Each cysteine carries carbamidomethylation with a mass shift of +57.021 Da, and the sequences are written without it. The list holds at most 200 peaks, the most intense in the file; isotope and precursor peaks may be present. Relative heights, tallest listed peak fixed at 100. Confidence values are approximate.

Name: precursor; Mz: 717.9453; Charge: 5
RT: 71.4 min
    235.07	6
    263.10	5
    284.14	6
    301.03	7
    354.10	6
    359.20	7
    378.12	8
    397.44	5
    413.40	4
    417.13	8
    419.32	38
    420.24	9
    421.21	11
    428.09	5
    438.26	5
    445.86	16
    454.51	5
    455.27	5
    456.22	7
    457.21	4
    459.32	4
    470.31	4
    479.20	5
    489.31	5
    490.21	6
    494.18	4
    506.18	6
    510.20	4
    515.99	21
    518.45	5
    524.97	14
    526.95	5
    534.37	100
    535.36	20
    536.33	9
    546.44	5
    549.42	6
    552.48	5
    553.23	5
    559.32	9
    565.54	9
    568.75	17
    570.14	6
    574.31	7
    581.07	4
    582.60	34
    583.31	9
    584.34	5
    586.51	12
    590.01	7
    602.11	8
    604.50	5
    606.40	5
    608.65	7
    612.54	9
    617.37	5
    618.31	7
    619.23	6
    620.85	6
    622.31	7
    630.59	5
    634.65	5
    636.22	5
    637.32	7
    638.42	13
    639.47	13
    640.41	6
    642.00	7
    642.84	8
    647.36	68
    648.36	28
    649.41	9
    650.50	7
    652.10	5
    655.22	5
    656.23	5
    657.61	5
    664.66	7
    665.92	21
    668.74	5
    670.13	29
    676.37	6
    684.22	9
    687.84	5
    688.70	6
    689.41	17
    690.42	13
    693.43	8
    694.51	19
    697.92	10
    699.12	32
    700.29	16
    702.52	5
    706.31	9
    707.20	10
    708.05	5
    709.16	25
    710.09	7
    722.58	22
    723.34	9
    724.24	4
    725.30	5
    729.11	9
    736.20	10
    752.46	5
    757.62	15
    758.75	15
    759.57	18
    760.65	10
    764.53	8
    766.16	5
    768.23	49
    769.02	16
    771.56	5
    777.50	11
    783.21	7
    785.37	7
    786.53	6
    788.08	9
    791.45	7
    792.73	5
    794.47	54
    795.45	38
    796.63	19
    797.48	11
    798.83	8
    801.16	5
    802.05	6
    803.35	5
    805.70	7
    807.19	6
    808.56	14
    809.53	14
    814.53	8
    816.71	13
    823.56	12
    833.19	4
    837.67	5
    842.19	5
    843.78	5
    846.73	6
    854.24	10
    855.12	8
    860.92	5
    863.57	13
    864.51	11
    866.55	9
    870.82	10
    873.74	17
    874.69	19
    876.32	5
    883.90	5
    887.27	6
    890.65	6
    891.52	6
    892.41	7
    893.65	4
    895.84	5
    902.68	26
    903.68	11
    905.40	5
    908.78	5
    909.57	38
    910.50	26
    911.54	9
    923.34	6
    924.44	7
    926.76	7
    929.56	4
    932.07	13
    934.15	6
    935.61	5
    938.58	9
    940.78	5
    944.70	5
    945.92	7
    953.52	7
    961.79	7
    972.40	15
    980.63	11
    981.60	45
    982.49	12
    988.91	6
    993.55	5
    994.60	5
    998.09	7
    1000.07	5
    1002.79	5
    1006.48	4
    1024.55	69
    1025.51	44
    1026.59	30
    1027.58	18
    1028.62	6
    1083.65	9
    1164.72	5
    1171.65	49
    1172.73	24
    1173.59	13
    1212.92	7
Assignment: RTGSFSVQYHPDAAAGPHDAVHLFDDFIDLMR (prob. 0.98)
Mods: none | Elemental formula: C160H233N45O48S | Monoisotopic mass: 3584.6895 Da | Intensity explained: 31% | Bond coverage: 11 of 31 | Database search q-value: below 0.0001 | Precursor neutral mass: 3584.690 Da | Order taken from the database: R1-H10, P11-A14, A15-G16, P17-H22, L30-R32
Fragment assignments:
419.32 y3
534.37 y4
647.36 y5
794.47 y6
909.57 y7
1024.55 y8
1171.65 y9
586.51 y9²⁺
582.60 b10²⁺
759.57 b14²⁺
823.56 b16²⁺
768.23 b22³⁺
777.50 y6-NH3
854.24 y14²⁺ or y23³⁺
420.24 y3+i
535.36 y4+i
648.36 y5+i
910.50 y7+i
1025.51 y8+i
1172.73 y9+i

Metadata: Species: Cutibacterium granulosum DSM 20700. enzyme=trypsin. The peptide ions were fragmented by CID; the mass spectrometer was Orbitrap Fusion Lumos. Expect fragment mass errors of up to 0.5 m/z.